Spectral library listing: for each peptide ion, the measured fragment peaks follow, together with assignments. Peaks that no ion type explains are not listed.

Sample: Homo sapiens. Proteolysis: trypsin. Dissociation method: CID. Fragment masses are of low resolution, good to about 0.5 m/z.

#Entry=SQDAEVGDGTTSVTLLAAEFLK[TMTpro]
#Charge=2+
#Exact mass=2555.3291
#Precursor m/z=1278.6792
# m/z;Relative;Annotation
451.29;263;y1
564.49;187;y2
711.56;341;y3
840.61;362;y4
911.60;566;y5
982.69;999;y6
983.60;224;y6 iso1
1095.81;629;y7
1208.88;268;y8
1247.67;214;b13
1248.77;192;b13 iso1
1309.93;860;y9
1310.92;191;y9 iso1
1409.01;253;y10
1443.84;169;b15-H2O
1461.83;123;b15
1496.02;283;y11
1497.12;105;y11 iso1
1574.84;177;b16
1597.10;272;y12
1717.01;115;b18
1755.20;335;y14
1927.18;433;y16
1928.24;131;y16 iso1
ID confidence: 99%

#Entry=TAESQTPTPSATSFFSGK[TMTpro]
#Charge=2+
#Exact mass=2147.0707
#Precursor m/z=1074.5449
# m/z;Relative;Annotation
451.46;51;y1
508.48;105;y2
517.35;45;b5
595.54;186;y3
596.52;62;y3 iso1
600.45;160;b6-H2O
618.46;214;b6
619.43;67;b6 iso1
667.28;92;y10++
742.66;222;y4
743.69;86;y4 iso1
766.41;322;y12++
798.58;198;b8-H2O
816.85;517;y13++
889.69;123;y5
890.74;62;y5 iso1
976.81;193;y6
977.80;135;y6 iso1
982.64;41;b10-H2O
1053.63;63;b11-H2O
1148.89;100;y8
1154.78;41;b12-H2O
1155.85;43;b12-NH3
1172.87;44;b12
1316.04;39;y10-NH3
1333.05;626;y10
1434.08;38;y11
1513.16;60;y12-H2O
1531.19;999;y12
1537.00;50;b15-NH3
1632.23;128;y13
ID confidence: 99%